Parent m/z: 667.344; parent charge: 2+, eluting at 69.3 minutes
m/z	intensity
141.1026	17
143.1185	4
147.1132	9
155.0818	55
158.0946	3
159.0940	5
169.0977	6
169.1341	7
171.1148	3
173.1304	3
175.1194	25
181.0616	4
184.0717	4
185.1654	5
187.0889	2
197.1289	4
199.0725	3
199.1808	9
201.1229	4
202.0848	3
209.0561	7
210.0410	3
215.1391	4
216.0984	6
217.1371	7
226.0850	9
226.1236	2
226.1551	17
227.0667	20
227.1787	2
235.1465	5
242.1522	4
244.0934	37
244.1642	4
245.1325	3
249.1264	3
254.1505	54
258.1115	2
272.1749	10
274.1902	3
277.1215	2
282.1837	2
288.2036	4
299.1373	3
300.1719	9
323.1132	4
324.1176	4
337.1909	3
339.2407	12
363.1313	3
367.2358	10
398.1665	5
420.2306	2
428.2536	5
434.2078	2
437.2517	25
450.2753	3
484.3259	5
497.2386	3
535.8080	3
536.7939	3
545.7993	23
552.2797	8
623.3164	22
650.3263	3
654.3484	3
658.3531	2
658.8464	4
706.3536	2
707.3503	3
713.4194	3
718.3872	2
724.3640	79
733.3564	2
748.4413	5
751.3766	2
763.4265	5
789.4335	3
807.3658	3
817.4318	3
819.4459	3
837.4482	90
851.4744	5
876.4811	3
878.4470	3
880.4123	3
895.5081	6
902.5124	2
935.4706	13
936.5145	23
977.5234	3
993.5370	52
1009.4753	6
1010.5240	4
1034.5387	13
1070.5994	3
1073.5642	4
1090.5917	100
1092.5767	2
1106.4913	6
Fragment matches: {"int(PG)": 155.0818, "y1-NH3+": 158.0946, "y1+": 175.1194, "int(IT-H2O)": 197.1289, "int(IT)": 215.1391, "a2+": 216.0984, "b2-H2O+": 226.0850, "b2-NH3+": 227.0667, "b2+": 244.0934, "int(PGV)": 254.1505, "y2+": 274.1902, "b3-NH3+": 324.1176, "int(PGVI)": 367.2358, "b4+": 398.1665, "y3+": 437.2517, "b5+": 497.2386, "y10-H2O++": 536.7939, "y10++": 545.7993, "y4+": 552.2797, "y5+": 623.3164, "y6-H2O+": 706.3536, "y6+": 724.3640, "y7+": 837.4482, "b9-NH3+": 880.4123, "y8+": 936.5145, "y9+": 993.5370, "y10-NH3+": 1073.5642, "y10+": 1090.5917}
Candidate: DQPGVITADYVR
P(correct): 0.99
PTMs: none
Formula: C58H92N16O20
Calculated mass: 1332.6674 Da
Bond coverage: 10 of 11
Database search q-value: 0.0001
Protein: Uncharacterized protein (A0A8R1WJM9)
Order not shown by the fragments: D1-Q2

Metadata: The sample is from Bombyx mori. Recorded for this sample: material: whole animal; time: pupa, day 3 post-pupation; stage: pupa. The proteins had been digested by trypsin. Spectra were acquired by HCD fragmentation; the instrument was Orbitrap Exploris 480.